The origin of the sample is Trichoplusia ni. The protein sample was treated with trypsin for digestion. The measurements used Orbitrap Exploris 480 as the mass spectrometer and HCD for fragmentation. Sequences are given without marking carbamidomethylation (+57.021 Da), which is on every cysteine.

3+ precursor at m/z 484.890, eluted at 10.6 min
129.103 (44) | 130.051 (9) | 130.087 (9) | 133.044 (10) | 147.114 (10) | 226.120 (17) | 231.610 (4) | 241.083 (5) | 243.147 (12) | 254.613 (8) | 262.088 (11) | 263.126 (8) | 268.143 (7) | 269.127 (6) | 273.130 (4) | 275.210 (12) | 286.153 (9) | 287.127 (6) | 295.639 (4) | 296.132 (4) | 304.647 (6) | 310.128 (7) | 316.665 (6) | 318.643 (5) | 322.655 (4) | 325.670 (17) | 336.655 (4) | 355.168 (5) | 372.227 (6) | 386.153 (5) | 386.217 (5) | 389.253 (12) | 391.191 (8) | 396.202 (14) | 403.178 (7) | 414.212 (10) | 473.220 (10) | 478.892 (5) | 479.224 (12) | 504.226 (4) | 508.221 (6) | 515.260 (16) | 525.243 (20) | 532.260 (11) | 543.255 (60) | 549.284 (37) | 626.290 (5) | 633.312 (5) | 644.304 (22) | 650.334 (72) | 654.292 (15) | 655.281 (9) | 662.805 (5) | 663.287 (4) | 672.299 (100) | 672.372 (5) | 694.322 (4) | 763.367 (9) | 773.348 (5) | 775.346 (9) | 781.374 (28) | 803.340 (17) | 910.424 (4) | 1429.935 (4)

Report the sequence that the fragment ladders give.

The neutral mass of the precursor (m/z 484.890, 3+) is 1451.648 Da.

In the y series, reading runs from the C-terminus and begins at water plus a proton (19.018):
y1 147.114: +128.096 = K
y2 275.210: +128.096 = K
y3 389.253: +114.043 = N
y4 549.284: +160.031 = C(+57.02)
y5 650.334: +101.050 = T
y6 781.374: +131.040 = M
y7 910.424: +129.050 = E
Whole peptide (MH+) minus the last y ion: 542.23 = a gap of unknown composition

b series, read from the N-terminus, beginning at a proton (1.007):
b2 286.153: +285.146 = maybe E + R, or V + W; order not shown
b3 414.212: +128.059 = Q
b4 543.255: +129.043 = E
b5 672.299: +129.044 = E
b6 803.340: +131.041 = M

Combined: [285.146 Da]QEEMTCNKK. These steps give only the mass of each gap.

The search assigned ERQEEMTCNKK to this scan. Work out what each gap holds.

ER weighs 285.144, for the gap of 285.146.
Peptide mass: 1451.650 Da (calculated).

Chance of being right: 99%
Labelled peaks: 672.299 = b5, 650.334 = y5, 543.255 = b4, 129.103 = y1-H2O, 549.284 = y4, 781.374 = y6, 644.304 = a5, 525.243 = b4-H2O, 325.670 = y5 2+, 803.340 = b6, 515.260 = a4, 654.292 = b5-H2O, 396.202 = b3-H2O, 389.253 = y3, 243.147 = NK internal, 275.210 = y2, 262.088 = TC internal, 532.260 = y4-NH3, 147.114 = y1, 133.044 = imm(C(cam)), 414.212 = b3, 130.087 = y1-NH3, 286.153 = b2, 763.367 = y6-H2O, 775.346 = a6, 263.126 = b4-H2O 2+, 391.191 = y6 2+, 403.178 = CNK internal, 268.143 = b2-H2O, 269.127 = b2-NH3, 316.665 = y5-H2O 2+, 372.227 = y3-NH3, 478.892 = p-H2O 3+, 633.312 = y5-NH3, 386.217 = a3, 504.226 = TCNK internal, 910.424 = y7, 336.655 = b5 2+